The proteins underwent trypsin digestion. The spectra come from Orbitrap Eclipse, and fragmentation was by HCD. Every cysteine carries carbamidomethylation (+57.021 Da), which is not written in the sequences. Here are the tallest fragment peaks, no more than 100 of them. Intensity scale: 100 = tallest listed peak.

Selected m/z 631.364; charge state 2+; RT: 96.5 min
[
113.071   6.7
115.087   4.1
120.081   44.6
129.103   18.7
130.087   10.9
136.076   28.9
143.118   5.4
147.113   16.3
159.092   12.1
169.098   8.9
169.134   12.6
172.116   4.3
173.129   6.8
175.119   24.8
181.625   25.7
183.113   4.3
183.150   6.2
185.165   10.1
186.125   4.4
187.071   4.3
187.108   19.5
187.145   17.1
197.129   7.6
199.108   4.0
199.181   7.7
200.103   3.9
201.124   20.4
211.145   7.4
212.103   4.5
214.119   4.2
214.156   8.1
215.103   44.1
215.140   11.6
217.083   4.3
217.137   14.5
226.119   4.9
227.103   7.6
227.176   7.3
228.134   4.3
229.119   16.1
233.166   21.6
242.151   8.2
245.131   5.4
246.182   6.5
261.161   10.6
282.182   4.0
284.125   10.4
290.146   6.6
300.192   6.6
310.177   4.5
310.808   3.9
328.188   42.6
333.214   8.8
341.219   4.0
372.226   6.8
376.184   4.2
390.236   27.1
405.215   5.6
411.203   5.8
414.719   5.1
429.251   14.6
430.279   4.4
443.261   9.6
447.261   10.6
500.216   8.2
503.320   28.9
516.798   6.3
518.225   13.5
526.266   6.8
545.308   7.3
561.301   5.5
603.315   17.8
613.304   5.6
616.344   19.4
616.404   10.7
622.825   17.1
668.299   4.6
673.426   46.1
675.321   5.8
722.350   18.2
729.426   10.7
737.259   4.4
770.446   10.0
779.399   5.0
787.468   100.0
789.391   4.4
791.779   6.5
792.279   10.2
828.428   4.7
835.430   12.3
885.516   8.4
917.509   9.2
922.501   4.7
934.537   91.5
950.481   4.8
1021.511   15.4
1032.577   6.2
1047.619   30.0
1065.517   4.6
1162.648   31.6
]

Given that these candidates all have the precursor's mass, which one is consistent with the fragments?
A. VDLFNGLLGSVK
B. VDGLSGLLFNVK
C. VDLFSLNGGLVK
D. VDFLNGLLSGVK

Choice A (VDLFNGLLGSVK). b and y ion matches: 13 for A, 5 for B, 8 for C and 10 for D.

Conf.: 99%
Ions assigned:
120.081 → Imm-F
129.103 → y1-18
130.087 → y1-17
147.113 → y1
187.108 → a2
199.181 → LL-28 internal
201.124 → DL-28 internal
215.103 → b2
227.176 → LL internal
229.119 → DL internal
233.166 → LF-28 internal
246.182 → y2
261.161 → LF internal
300.192 → a3
310.177 → b3-18
328.188 → b3
333.214 → y3
341.219 → GLLG internal
372.226 → y4-18
390.236 → y4
503.320 → y5
616.404 → y6
673.426 → y7
770.446 → y8-17
787.468 → y8
917.509 → y9-17
934.537 → y9
1047.619 → y10
1162.648 → y11